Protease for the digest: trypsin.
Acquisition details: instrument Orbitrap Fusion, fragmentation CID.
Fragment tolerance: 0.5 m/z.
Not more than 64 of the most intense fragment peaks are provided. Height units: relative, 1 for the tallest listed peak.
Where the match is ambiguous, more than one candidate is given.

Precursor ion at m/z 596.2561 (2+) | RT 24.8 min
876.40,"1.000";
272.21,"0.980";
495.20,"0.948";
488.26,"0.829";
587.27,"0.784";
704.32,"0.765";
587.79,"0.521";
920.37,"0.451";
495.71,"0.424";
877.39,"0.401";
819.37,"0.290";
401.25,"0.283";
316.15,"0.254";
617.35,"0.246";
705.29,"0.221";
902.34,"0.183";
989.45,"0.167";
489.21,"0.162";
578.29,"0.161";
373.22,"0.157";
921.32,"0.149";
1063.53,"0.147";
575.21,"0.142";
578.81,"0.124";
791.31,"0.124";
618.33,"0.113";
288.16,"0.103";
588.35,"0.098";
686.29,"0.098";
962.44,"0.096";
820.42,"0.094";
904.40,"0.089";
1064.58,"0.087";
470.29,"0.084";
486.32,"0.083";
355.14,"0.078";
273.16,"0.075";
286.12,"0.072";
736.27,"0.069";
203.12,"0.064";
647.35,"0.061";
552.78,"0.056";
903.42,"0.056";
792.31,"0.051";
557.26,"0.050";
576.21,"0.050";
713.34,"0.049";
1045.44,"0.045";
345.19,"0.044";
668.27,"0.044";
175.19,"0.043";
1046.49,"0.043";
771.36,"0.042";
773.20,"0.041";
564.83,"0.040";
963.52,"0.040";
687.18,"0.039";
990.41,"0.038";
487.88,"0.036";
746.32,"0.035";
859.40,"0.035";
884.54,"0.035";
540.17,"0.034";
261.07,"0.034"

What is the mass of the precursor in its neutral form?
Neutral mass = 2 × (m/z − 1.00728) = 1190.498 Da.

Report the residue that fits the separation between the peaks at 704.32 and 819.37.
Gap: 115.05 | Match: aspartate (D) | Residue mass: 115.03

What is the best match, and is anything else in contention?
* SDLGDSESEPR, probability 99%

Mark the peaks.
272.21: y2; 401.25: y3; 617.35: y5; 704.32: y6; 819.37: y7; 876.40: y8; 989.45: y9; 495.20: y9++; 552.78: y10++; 203.12: b2; 316.15: b3; 373.22: b4; 575.21: b6; 791.31: b8; 920.37: b9; 859.40: y8-NH3; 486.32: y9-H2O++; 355.14: b4-H2O; 557.26: b6-H2O; 902.34: b9-H2O; 288.16: a3; 345.19: a4; 470.29: y4-H2O or b5-H2O; 488.26: y4 or b5; 686.29: b7-H2O or y6-H2O; 587.27: p-H2O++; 576.21: b6 isotope; 618.33: y5 isotope; 705.29: y6 isotope; 792.31: b8 isotope; 820.42: y7 isotope; 877.39: y8 isotope; 903.42: b9-H2O isotope; 921.32: b9 isotope; 990.41: y9 isotope

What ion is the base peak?
Peak m/z 876.40 -> y8: the last 8 residues (GDSESEPR), charge 1+.

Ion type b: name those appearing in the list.
b2, b3, b4, b6, b8 and b9.

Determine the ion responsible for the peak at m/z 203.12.
The signal at m/z 203.12 corresponds to b2, namely the first 2 residues (SD), charge 1+.

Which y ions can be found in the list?
y2, y3, y5, y6, y7, y8, y9 and y10.